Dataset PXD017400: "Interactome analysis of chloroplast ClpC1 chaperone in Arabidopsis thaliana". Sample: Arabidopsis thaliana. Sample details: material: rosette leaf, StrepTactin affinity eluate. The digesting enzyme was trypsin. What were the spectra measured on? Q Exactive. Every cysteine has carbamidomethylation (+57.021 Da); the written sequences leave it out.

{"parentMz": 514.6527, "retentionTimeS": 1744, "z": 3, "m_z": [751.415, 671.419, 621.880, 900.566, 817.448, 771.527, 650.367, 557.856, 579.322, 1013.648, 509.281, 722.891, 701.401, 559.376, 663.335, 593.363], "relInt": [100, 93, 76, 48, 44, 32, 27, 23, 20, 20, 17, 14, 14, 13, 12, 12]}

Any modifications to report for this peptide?
Modifications to report: none.

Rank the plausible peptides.
SIVGATLEVIQKKR
Estimated probability: 0.99
Competing matches: nothing close

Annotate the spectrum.
m/z 559.376: y4
m/z 771.527: y6
m/z 900.566: y7
m/z 1013.648: y8
m/z 557.856: y9²⁺
m/z 593.363: y10²⁺
m/z 621.880: y11²⁺
m/z 671.419: y12²⁺

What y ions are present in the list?
y4, y6, y7, y8, y9, y10, y11 and y12.

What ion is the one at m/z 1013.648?
m/z 1013.648 is due to y8, that is, the last 8 residues (LEVIQKKR), charge 1+.

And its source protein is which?
Large ribosomal subunit protein eL24z (RPL24A, Q42347), residues 84 to 97; it is shared, with other genes numbering 3.